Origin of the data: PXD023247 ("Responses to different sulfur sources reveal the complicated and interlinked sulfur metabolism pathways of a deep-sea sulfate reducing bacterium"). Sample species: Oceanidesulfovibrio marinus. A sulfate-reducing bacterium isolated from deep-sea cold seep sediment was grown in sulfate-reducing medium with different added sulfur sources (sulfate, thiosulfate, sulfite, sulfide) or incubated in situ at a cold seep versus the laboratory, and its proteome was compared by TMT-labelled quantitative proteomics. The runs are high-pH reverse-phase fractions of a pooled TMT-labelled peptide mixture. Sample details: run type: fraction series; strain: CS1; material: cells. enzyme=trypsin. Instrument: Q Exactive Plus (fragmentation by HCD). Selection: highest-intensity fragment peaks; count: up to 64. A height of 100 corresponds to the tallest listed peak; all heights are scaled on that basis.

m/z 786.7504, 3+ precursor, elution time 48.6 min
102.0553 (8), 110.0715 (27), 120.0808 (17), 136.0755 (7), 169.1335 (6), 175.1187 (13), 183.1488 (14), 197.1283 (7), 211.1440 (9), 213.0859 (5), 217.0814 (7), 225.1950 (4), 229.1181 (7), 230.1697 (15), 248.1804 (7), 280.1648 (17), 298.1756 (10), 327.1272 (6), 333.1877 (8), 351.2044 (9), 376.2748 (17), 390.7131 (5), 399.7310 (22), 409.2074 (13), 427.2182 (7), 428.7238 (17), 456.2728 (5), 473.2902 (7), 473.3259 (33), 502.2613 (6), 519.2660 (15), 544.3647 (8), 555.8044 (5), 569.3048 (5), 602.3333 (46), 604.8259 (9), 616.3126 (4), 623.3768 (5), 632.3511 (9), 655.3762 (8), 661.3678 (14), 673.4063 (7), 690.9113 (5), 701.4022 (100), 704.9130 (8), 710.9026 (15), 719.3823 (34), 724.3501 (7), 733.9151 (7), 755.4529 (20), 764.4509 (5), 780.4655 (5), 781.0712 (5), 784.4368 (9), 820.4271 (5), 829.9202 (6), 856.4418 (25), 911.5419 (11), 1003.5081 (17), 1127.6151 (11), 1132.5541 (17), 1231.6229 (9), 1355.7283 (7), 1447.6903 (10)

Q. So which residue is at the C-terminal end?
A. R = arginine.

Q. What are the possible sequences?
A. [TMT6plex]-SGVEVPISEVEFHSIWGTR
Estimated confidence: very strong, 99%
Other contenders: none

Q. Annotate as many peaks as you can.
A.
102.0553,imm. E
110.0715,imm. H
120.0808,imm. F
169.1335,int(VP-CO)
175.1187,y(1)
183.1488,int(PI-CO)
197.1283,int(VP)
211.1440,int(PI)
217.0814,int(SE)
229.1181,int(VE)
230.1697,intact tag
280.1648,int(PIS-H2O)
298.1756,int(PIS)
333.1877,y(3)
427.2182,int(PISE)
428.7238,y(7)^2
473.2902,b(3)
502.2613,y(8)^2
519.2660,y(4)
602.3333,b(4)
616.3126,y(10)^2
632.3511,y(5)
673.4063,a(5)
701.4022,b(5)
719.3823,y(6)
724.3501,y(12)^2
781.0712,prec-NH3^3
820.4271,b(13)^2
856.4418,y(7)
911.5419,b(7)
1003.5081,y(8)
1127.6151,b(9)
1132.5541,y(9)
1231.6229,y(10)
1355.7283,b(11)
1447.6903,y(12)

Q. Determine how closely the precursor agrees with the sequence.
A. We calculate m/z 786.7479, so the error is +3.2 ppm.

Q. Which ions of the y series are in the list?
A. y1, y3, y4, y5, y6, y7, y8, y9, y10 and y12.